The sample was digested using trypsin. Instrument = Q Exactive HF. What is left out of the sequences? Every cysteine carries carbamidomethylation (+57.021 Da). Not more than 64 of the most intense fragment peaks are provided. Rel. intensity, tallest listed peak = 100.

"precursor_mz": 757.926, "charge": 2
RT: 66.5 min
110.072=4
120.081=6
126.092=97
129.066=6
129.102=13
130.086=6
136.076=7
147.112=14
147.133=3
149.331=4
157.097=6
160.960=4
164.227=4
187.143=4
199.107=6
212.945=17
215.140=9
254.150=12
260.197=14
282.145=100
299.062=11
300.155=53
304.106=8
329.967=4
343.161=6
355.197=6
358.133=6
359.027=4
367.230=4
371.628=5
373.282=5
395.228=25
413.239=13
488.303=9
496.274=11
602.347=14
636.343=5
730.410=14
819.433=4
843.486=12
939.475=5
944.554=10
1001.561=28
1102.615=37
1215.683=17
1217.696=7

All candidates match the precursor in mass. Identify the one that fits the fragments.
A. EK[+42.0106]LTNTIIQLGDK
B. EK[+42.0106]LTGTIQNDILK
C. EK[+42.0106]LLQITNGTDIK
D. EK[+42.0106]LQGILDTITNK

B; EK[+42.0106]LTGTIQNDILK.

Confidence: confident, 98%
Assigned peaks: 126.092 immonium K(ac)-NH3, 129.102 y1-H2O+, 130.086 y1-NH3+, 147.112 y1+, 187.143 internal LT-CO, 215.140 internal LT, 260.197 y2+, 282.145 b2-H2O+, 300.155 b2+, 343.161 internal NDI, 358.133 internal QND, 373.282 y3+, 395.228 b3-H2O+, 413.239 b3+, 488.303 y4+, 496.274 b4-H2O+, 602.347 y5+, 730.410 y6+, 843.486 y7+, 944.554 y8+, 1001.561 y9+, 1102.615 y10+, 1215.683 y11+